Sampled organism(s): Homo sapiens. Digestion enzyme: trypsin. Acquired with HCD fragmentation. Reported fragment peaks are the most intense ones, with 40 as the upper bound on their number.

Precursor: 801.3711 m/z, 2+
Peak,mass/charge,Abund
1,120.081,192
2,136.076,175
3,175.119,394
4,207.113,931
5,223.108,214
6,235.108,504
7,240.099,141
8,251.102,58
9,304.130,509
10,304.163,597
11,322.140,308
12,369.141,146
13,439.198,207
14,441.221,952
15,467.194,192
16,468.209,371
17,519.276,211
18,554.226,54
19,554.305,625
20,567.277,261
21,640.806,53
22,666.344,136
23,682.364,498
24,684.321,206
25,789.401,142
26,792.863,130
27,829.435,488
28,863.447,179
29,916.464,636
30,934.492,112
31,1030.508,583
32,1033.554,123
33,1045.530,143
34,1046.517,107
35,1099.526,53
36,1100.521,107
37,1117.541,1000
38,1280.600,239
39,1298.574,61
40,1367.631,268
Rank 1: SFSYSNSFQLHER (prob. 99%)
Modified residues: none
Elemental formula: C71H100N20O23
Calculated monoisotopic mass: 1600.7270 Da
Mass error: +0.4 ppm
Intensity explained: 81%
Cleavages seen: 11 of 12
Taxon: Homo sapiens
Neutral mass: 1600.728 Da
Order not shown by the fragments: S1-F2
Peak identities: imm(F) at 120.08, imm(Y) at 136.08, y1 at 175.12, a2 at 207.11, int SY-CO at 223.11, b2 at 235.11, int SY at 251.10, b3-H2O at 304.13, y2 at 304.16, b3 at 322.14, y3 at 441.22, b4-H2O at 467.19, b5-H2O at 554.23, y4 at 554.31, y10²⁺ at 640.81, y5 at 682.36, y11²⁺ at 684.32, precursor-NH3²⁺ at 792.86, y6 at 829.44, y7 at 916.46, y8 at 1030.51, y9-H2O at 1099.53, y9-NH3 at 1100.52, y9 at 1117.54, y10 at 1280.60, b11 at 1298.57, y11 at 1367.63